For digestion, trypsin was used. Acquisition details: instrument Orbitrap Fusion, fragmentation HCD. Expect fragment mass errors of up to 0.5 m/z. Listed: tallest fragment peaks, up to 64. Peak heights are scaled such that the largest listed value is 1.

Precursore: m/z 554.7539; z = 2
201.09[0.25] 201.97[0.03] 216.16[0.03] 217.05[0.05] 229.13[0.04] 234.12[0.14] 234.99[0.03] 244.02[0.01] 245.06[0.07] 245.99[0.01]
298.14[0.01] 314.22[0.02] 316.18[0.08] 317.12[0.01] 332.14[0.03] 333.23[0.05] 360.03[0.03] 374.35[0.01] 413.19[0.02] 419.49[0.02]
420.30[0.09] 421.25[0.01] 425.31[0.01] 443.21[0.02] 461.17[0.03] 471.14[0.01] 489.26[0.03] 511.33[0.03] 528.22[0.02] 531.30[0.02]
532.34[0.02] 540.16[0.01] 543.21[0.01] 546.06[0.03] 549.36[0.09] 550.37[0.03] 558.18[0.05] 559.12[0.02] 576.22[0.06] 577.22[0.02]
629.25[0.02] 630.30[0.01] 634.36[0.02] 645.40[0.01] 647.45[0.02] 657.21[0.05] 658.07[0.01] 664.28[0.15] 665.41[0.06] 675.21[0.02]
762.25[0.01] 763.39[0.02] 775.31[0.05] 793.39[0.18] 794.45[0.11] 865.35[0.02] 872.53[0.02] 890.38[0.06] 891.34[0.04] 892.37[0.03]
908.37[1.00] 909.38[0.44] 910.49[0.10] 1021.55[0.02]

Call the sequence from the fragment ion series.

The precursor appears at m/z 554.7539 with charge 2+; its neutral mass is 1107.493 Da.

With water plus a proton (19.018) as the starting point, the y ladder from the C-terminus reads:
y2 234.12: +215.10 = a gap that fits K/Q + S, or N + T (order open)
y3 333.23: +99.11 = V
y4 420.30: +87.07 = S
y5 549.36: +129.06 = E
y6 664.28: +114.92 = D
y7 793.39: +129.11 = E
y8 908.37: +114.98 = D
Going from the last y ion to the whole peptide (MH+): 200.13 = a gap that fits A + E, or C + P, or L/I + S, or T + V (order open)

Together the steps give <gap 200.13>DEDESV<gap 215.10>, with each open stretch written as its mass.

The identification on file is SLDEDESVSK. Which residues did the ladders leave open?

- SL: calculated 200.116, observed 200.13
- SK: calculated 215.127, observed 215.10
Whole peptide: calculated 1107.493 Da, measured 1107.493.

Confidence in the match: 99%
Labelled peaks:
- b2, 201.09
- y2-H2O, 216.16
- y2-NH3, 217.05
- y2, 234.12
- y3, 333.23
- y4, 420.30
- y4 iso1, 421.25
- y9^2, 511.33
- y5, 549.36
- y5 iso1, 550.37
- y6, 664.28
- y6 iso1, 665.41
- y7-H2O, 775.31
- y7, 793.39
- y7 iso1, 794.45
- y8-H2O, 890.38
- y8, 908.37
- y8 iso1, 909.38